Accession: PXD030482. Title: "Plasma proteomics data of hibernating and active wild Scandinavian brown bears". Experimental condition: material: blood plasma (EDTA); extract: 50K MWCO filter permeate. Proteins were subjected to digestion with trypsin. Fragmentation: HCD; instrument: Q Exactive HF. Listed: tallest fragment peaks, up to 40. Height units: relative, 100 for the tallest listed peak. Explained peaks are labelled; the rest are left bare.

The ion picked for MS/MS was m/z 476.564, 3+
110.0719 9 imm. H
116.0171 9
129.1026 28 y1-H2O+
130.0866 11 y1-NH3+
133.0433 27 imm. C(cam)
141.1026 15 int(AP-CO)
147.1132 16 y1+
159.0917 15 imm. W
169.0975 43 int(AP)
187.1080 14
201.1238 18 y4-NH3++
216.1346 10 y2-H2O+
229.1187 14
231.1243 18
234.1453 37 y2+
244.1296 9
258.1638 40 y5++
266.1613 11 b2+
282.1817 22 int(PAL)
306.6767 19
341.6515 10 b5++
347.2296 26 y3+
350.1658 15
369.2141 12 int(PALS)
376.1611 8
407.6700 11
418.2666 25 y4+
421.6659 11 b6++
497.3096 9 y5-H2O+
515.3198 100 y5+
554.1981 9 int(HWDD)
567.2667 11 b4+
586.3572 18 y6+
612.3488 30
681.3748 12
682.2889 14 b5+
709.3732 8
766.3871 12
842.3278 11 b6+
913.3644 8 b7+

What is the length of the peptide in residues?
Number of residues: 12.

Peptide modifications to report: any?
Yes. To be listed: carbamidomethylation on C6.

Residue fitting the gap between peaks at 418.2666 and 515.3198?
The separation is 97.0532, consistent with proline (P) at residue mass 97.0528.

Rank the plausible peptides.
* KHWDDC[+57.0215]APALSK - 0.99

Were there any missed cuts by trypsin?
1 missed: after K1.

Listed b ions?
b2, b4, b5, b6 and b7.

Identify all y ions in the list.
y1, y2, y3, y4, y5 and y6.